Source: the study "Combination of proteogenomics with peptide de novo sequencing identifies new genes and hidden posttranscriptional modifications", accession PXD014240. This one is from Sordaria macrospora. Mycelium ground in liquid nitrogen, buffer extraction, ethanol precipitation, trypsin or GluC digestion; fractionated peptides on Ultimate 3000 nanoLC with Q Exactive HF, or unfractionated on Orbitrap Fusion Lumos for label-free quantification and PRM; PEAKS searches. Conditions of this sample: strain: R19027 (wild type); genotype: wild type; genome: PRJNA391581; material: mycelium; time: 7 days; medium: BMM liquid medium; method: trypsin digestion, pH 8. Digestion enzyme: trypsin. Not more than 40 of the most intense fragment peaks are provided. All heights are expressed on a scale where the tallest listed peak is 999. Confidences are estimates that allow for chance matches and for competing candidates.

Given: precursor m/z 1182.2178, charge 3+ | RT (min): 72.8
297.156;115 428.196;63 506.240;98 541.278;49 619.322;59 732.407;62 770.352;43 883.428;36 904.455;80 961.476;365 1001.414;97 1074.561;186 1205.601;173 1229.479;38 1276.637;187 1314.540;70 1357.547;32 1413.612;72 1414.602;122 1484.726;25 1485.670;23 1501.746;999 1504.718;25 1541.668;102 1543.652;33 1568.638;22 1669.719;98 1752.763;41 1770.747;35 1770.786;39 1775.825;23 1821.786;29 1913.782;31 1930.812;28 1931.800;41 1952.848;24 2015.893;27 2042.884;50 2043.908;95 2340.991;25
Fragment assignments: 506.240 -> y4; 619.322 -> y5 +I; 732.407 -> y6 +I; 904.455 -> y8 +GD; 961.476 -> y9 +G; 1074.561 -> y10 +L; 1205.601 -> y11 +M; 1276.637 -> y12 +A; 1501.746 -> y14 +PQ; 1001.414 -> b9; 1314.540 -> b12 +PSE; 1413.612 -> b13 +V; 1541.668 -> b14 +Q; 1669.719 -> b15 +Q; 1770.786 -> b16 +T; 1930.812 -> b17 +C(cam); 1484.726 -> y14-NH3; 1752.763 -> b16-H2O; 1913.782 -> b17-NH3; 297.156 -> int PQA; 428.196 -> int PQAM; 541.278 -> int PQAML; 1931.800 -> b17 isotope
Rank 1: AIADC(cam)GFEHPSEVQQTC(cam)IPQAMLGGDIIC(cam)QAK (confidence 99%)
Modifications: carbamidomethylation on C5, carbamidomethylation on C17 and carbamidomethylation on C29; Molecular formula: C149H238N42O50S4; Monoisotopic mass: 3543.6255 Da; Mass error: +1.7 ppm; Share of listed intensity explained: 82%; Organism: Sordaria macrospora; Precursor neutral mass: 3543.632 Da; Order taken from the database: A1-H9, P10-E12, P19-Q20, G25-D26, C29-K32